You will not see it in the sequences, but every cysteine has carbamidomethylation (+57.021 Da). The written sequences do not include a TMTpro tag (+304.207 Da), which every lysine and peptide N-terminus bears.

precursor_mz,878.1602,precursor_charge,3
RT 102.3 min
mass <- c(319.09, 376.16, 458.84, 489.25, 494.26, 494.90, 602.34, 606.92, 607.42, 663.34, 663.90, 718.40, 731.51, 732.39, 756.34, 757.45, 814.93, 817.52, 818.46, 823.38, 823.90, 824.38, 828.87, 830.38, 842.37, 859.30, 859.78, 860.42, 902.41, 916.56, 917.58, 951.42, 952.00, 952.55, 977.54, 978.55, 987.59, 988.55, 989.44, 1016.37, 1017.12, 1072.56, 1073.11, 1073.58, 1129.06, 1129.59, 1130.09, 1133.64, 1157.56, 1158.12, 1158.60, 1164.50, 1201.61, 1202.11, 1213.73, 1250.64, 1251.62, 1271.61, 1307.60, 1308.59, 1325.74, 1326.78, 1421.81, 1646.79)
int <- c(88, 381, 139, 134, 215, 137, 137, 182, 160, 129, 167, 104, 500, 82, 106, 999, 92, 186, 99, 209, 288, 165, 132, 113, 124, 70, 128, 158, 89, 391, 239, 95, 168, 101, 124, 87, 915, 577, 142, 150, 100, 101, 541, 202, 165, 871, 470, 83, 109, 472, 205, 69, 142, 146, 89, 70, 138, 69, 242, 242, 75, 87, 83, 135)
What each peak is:
  319.09 y3
  376.16 y4
  489.25 y5
  602.34 y6
  731.51 y7
  830.38 y8
  977.54 y9
  1250.64 y12
  1307.60 y13
  823.90 y17^2
  859.30 y18^2
  718.40 b5
  817.52 b6
  916.56 b7
  987.59 b8
  1325.74 b12
  663.90 b12^2
  828.87 b16^2
  902.41 b17^2
  952.00 b18^2
  1016.37 b19^2
  1072.56 b20^2
  1129.59 b21^2
  1158.12 b22^2
  1201.61 b23^2
  732.39 y7+i
  818.46 b6+i
  917.58 b7+i
  978.55 y9+i
  988.55 b8+i
  1308.59 y13+i
Peptide call: VTGVGVVAPGAIGSDAFVELLGSGR 0.99
PTMs: only the fixed ones | Mass error: +1.2 ppm | Share of listed intensity explained: 55% | Bonds covered: 14 of 24 | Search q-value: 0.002 | From protein: Polyketide beta-ketoacyl synthase (KY5_6669c, A0A291QJI6) | Taxon: Streptomyces formicae | Neutral mass: 2631.459 Da | Order not fixed by the main ion series: V1-G5, P9-I12, S14-A16, G24-R25

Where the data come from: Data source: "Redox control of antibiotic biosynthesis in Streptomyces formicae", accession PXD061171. The material is from Streptomyces formicae. The sample: material: whole-cell biomass; medium: SFM agar; time: 5 days growth. The protein sample was treated with trypsin for digestion. Spectra were acquired by CID fragmentation; the instrument was Orbitrap Eclipse. Fragment masses are of low resolution, good to about 0.5 m/z.